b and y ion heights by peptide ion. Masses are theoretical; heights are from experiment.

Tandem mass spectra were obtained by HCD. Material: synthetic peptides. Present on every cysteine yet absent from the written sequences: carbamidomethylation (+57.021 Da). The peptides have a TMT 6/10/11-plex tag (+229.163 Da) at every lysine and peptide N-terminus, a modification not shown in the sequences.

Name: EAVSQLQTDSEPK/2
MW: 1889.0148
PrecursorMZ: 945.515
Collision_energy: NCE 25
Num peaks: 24
359.213 14 b1
376.276 3 y1
430.250 15 b2
473.328 100 y2
529.318 32 b3
602.371 6 y3
616.350 10 b4
689.403 55 y4
744.409 19 b5
804.430 10 y5
857.493 22 b6
905.478 20 y6
985.552 18 b7
1033.536 17 y7
1086.599 7 b8
1146.620 13 y8
1201.626 41 b9
1274.679 5 y9
1288.658 5 b10
1361.711 21 y10
1417.701 42 b11
1460.779 5 y11
1514.754 1 b12
1531.817 7 y12

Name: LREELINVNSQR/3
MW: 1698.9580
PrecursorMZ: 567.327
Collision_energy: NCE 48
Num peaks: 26
175.119 82 y1
250.181 27 b2^2
303.178 12 y2
314.703 21 b3^2
343.254 23 b1
379.224 100 b4^2
390.210 15 y3
435.766 29 b5^2
492.308 16 b6^2
499.355 4 b2
504.252 20 y4
549.329 39 b7^2
598.864 2 b8^2
601.312 2 y10^2
603.321 13 y5
628.398 3 b3
655.885 2 b9^2
717.364 19 y6
757.441 15 b4
830.448 6 y7
870.525 7 b5
943.532 5 y8
983.609 2 b6
1072.575 2 y9
1097.652 5 b7
1201.617 2 y10

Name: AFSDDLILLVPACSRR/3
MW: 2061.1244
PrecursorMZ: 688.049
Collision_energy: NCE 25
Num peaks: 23
175.119 21 y1
301.207 7 b1
373.690 41 y6^2
423.224 10 y7^2
448.276 3 b2
479.766 7 y8^2
536.308 10 y9^2
649.392 59 y11^2
650.335 14 b4
706.906 28 y12^2
746.373 100 y6
765.362 55 b5
807.935 3 y14^2
845.441 17 y7
878.446 59 b6
881.469 14 y15^2
944.514 28 b15^2
958.525 7 y8
991.530 62 b7
1071.609 7 y9
1104.614 34 b8
1217.698 10 b9
1316.766 10 b10